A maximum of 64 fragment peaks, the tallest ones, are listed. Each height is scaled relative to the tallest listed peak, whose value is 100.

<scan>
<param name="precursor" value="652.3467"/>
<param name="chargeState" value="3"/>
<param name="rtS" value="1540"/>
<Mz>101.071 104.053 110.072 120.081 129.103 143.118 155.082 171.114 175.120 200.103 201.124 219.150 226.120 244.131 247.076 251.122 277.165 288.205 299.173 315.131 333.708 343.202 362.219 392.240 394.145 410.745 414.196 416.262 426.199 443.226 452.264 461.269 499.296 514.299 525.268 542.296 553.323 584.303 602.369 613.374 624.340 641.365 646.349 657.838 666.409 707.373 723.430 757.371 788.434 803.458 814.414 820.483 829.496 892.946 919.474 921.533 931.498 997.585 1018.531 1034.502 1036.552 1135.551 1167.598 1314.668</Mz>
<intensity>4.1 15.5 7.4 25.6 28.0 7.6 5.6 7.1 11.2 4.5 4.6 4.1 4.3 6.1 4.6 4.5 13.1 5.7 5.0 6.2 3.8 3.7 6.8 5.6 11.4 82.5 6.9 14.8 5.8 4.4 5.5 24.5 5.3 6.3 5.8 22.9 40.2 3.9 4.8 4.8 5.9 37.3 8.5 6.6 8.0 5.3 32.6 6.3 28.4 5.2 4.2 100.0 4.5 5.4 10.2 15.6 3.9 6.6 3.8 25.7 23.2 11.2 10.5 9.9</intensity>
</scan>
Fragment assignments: 101.071 imm Q, 104.053 imm M, 110.072 imm H, 120.081 imm F, 143.118 internal-GI-CO, 155.082 internal-PG, 171.114 internal-GI, 175.120 y1, 200.103 internal-AQ, 226.120 b2-H2O, 244.131 b2, 247.076 internal-MD, 277.165 y4++, 288.205 y2, 299.173 internal-AQV, 315.131 internal-DAQ, 333.708 y5++, 362.219 y6++, 394.145 internal-FMD, 410.745 y7++, 416.262 y3, 426.199 b4-NH3, 443.226 b4, 452.264 y8-H2O++, 461.269 y8++, 514.299 a5, 525.268 b5-NH3, 542.296 b5, 553.323 y4, 584.303 y10++, 613.374 a6, 624.340 b6-NH3, 641.365 b6, 646.349 parent-H2O+++, 657.838 y11++, 666.409 y5, 707.373 y12++, 723.430 y6, 788.434 b7, 803.458 y7-NH3, 820.483 y7, 919.474 b8, 921.533 y8, 1034.502 b9, 1036.552 y9, 1135.551 b10, 1167.598 y10, 1314.668 y11
Peptide: KDAQVVFMDTPGIHQLR (prob. 99%)
Formula: C86H139N25O25S
Precursor error: +4.5 ppm
Cleavages seen: 14 of 16
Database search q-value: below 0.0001
Protein match: GTPase Era (era, Q72G11)
Protein positions: 54-70
Species: Nitratidesulfovibrio vulgaris

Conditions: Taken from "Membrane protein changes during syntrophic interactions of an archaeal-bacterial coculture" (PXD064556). Species listed for the study: Nitratidesulfovibrio vulgaris str. Hildenborough and Methanococcus maripaludis S2. The proteins were cleaved with trypsin. MS2 spectra: HCD, acquired on Orbitrap Exploris 480.